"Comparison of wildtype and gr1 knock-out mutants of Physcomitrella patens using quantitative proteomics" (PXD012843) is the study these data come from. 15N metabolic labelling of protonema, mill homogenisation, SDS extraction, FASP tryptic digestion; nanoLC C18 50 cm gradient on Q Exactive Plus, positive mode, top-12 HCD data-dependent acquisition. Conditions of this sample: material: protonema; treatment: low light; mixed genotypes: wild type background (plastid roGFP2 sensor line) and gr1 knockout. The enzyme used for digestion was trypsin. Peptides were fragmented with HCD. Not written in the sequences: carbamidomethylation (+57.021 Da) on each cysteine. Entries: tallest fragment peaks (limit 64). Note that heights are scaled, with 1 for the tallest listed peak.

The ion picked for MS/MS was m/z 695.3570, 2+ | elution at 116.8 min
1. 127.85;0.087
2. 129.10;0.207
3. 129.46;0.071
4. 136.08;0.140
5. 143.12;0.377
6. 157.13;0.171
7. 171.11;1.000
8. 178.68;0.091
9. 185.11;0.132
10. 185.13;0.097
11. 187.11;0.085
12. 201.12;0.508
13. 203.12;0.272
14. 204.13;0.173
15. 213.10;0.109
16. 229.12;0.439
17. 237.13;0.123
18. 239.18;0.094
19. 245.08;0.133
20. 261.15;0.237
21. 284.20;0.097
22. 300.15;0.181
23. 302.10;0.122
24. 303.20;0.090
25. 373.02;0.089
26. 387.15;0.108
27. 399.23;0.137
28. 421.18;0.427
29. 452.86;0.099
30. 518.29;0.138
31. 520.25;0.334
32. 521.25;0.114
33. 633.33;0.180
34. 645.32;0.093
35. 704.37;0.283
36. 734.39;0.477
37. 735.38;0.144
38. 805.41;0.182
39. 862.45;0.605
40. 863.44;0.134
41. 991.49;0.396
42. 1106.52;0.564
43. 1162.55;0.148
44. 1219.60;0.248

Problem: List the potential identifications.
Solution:
1) VALDEGATLVCGGK: near certain

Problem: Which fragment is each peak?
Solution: {"204.13": "y2", "261.15": "y3", "421.18": "y4", "520.25": "y5", "633.33": "y6", "734.39": "y7", "805.41": "y8", "862.45": "y9", "991.49": "y10", "1106.52": "y11", "1219.60": "y12", "171.11": "b2", "284.20": "b3", "399.23": "b4", "129.10": "y1-18", "187.11": "y2-17", "143.12": "a2", "157.13": "AL-28 internal", "185.13": "AL internal", "201.12": "LD-28 internal", "229.12": "LD internal", "245.08": "DE internal", "300.15": "ALD internal"}